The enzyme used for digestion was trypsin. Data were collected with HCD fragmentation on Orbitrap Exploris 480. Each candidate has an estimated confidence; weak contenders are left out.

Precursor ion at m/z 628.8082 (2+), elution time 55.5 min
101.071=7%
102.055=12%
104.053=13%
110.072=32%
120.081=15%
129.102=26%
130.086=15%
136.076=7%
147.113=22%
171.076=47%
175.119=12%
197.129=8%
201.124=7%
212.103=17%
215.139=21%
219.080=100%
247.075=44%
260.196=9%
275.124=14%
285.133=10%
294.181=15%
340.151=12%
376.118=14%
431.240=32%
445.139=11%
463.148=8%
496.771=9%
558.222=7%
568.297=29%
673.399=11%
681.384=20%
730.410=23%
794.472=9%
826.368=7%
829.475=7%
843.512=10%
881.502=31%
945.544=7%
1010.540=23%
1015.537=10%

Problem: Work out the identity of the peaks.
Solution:
147.113,y1
294.181,y2
431.240,y3
568.297,y4
681.384,y5
794.472,y6
881.502,y7
1010.540,y8
247.075,b2
376.118,b3
463.148,b4
129.102,y1-18
130.086,y1-17
496.771,y8-18^2
445.139,b4-18
558.222,b5-18
219.080,a2
201.124,SL internal
275.124,HH internal
285.133,HF internal
102.055,immonium E
104.053,immonium M
110.072,immonium H
120.081,immonium F

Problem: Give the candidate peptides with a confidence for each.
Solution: DMESLIHHFK - confident, 99%

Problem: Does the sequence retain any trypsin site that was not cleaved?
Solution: No site was missed.

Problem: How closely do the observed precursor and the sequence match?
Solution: Using the theoretical m/z of 628.8082, one obtains an error of -0.1 ppm.